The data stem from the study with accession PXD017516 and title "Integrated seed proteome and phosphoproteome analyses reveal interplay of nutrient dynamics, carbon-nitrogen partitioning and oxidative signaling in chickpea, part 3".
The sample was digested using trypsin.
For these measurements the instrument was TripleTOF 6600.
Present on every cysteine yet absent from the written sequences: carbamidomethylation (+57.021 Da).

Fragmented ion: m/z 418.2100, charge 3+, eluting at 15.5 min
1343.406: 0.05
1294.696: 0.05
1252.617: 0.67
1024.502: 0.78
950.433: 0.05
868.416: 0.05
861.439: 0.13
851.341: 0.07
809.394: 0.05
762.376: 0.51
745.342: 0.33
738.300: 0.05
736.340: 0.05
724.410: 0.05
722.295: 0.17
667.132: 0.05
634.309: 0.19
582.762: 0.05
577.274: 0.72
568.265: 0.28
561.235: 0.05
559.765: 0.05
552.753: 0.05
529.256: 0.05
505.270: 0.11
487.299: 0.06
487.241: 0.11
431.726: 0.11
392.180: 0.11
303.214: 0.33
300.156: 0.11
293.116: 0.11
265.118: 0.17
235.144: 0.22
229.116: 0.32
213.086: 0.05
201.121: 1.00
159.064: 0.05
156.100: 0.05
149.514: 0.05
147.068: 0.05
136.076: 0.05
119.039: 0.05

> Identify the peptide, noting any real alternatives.
VEYVQESDKR [99%]

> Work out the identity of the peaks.
136.076 = imm Y | 201.121 = a2 | 229.116 = b2 | 303.214 = y2 | 392.180 = b3 | 505.270 = y4 | 568.265 = y9-H2O++ | 577.274 = y9++ | 634.309 = y5 | 745.342 = y6-NH3 | 762.376 = y6 | 861.439 = y7 | 1024.502 = y8 | 1252.617 = precursor

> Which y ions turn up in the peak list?
y2, y4, y5, y6, y7, y8 and y9.

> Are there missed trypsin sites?
1 found, after K9.